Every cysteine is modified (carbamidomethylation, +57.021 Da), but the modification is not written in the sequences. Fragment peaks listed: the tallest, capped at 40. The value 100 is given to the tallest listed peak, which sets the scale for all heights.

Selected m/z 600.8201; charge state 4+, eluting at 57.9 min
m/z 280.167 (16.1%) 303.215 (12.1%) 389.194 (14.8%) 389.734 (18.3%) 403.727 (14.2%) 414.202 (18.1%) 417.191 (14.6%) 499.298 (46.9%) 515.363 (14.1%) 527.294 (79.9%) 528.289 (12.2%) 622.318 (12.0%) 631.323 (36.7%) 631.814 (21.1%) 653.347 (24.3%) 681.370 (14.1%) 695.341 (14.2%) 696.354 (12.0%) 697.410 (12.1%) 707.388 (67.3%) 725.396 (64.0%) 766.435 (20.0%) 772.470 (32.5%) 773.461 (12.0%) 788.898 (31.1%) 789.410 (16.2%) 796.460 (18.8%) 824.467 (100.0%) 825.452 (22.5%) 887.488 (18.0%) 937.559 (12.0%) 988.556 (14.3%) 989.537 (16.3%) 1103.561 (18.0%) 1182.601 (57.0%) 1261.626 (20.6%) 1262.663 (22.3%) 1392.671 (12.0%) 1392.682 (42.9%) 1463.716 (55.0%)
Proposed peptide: RAEGIPTVIAMGTDTDQEVLRK [very high]
Precursor error: +1.4 ppm
Matched intensity: 66%
Cleavages seen: 13 of 21
Order not fixed by the main ion series: R1-G4, P6-T7, G12-T13, Q17-E18, V19-L20, R21-K22
Peak labels: 303.215 is y2; 515.363 is y4; 772.470 is y6; 887.488 is y7; 988.556 is y8; 1103.561 is y9; 1261.626 is y11; 631.323 is y11^2+; 1392.682 is y12; 1463.716 is y13; 788.898 is y14^2+; 414.202 is b4; 527.294 is b5; 725.396 is b7; 824.467 is b8; 937.559 is b9; 622.318 is y11-H2O^2+; 707.388 is b7-H2O; 403.727 is b8-H2O^2+; 499.298 is a5

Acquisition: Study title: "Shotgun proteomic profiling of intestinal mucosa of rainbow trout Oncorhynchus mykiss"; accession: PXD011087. Sample: Oncorhynchus mykiss. The peptides result from digestion with trypsin. The data come from TripleTOF 5600.